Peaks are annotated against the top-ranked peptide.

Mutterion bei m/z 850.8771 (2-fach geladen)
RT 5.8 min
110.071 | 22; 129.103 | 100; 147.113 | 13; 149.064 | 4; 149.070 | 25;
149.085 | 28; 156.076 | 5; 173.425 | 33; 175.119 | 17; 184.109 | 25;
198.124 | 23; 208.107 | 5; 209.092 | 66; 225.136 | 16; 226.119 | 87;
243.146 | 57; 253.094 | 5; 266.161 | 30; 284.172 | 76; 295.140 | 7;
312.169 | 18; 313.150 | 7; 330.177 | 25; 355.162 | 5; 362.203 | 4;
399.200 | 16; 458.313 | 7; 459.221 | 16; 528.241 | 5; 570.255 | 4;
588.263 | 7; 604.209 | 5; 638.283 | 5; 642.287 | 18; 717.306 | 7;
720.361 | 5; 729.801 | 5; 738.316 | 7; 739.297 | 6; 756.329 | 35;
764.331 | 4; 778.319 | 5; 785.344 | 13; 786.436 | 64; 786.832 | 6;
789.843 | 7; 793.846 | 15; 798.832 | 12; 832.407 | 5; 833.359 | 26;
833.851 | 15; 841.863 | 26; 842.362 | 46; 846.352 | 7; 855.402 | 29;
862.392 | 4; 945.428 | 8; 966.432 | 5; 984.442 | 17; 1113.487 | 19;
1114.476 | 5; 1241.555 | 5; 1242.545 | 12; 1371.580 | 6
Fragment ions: 147.113 y1; 284.172 y2; 399.200 y3; 528.241 y4; 642.287 y5; 756.329 y6; 855.402 y7; 984.442 y8; 1113.487 y9; 1242.545 y10; 1371.580 y11; 729.801 y12^2; 793.846 y13^2; 243.146 b2; 330.177 b3; 459.221 b4; 588.263 b5; 717.306 b6; 846.352 b7; 945.428 b8; 129.103 y1-18; 266.161 y2-18; 738.316 y6-18; 739.297 y6-17; 966.432 y8-18; 785.344 y13-17^2; 225.136 b2-18; 226.119 b2-17; 312.169 b3-18; 313.150 b3-17; 570.255 b5-18; 841.863 parent-18^2; 842.362 parent-17^2; 253.094 internal DH; 110.071 imm. H
Plausible peptides:
#1 NKSEEEEVNNEDHK 99%
Modifications: none | Theoretical neutral mass: 1699.7285 Da | Matched intensity: 65% | Bond coverage: 13 of 13 | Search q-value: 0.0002 | Measured neutral mass: 1699.740 Da | Residues whose order the peaks leave open: none

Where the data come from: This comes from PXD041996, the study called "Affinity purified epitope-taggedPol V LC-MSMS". Species: Arabidopsis thaliana. Sample conditions: strain: T87 cell line; material: cultured cells; genotype: stably expressing 3xFLAG-10xHis-NRPE1 and GFP; extract: anti-FLAG affinity purified Pol V complex; medium: JPL3 medium. Digested with trypsin. Fragmentation by HCD; spectra measured on Q Exactive.